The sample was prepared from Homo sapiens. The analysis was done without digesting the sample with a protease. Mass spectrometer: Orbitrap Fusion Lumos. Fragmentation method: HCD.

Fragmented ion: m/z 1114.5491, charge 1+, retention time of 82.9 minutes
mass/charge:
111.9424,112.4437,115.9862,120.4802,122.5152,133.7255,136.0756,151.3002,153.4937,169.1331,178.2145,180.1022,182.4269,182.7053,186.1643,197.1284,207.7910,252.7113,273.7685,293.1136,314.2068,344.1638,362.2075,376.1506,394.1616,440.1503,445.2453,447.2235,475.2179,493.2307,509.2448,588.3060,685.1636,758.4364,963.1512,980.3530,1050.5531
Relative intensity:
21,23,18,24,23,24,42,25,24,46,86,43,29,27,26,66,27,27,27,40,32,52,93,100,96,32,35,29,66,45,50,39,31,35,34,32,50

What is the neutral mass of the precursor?
(m/z − 1.00728) × 1 = 1113.542 Da.

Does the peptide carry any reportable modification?
The answer is yes: oxidation on M6.

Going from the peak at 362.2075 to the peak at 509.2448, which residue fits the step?
A gap of 147.0373 fits methionine (M) with oxidation, residue mass 147.0354.

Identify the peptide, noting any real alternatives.
  YETVIM(ox)PVF [99%]

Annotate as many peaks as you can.
362.21 [y3] | 509.24 [y4] | 293.11 [b2] | 394.16 [b3] | 493.23 [b4] | 445.25 [y4-64] | 475.22 [b4-18] | 588.31 [b5-18] | 1050.55 [precursor-64] | 314.21 [internal TVI] | 344.16 [internal M(ox)PV] | 136.08 [imm(Y)]

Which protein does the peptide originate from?
FACT complex subunit SPT16 (SUPT16H, Q9Y5B9), residues 535 to 543.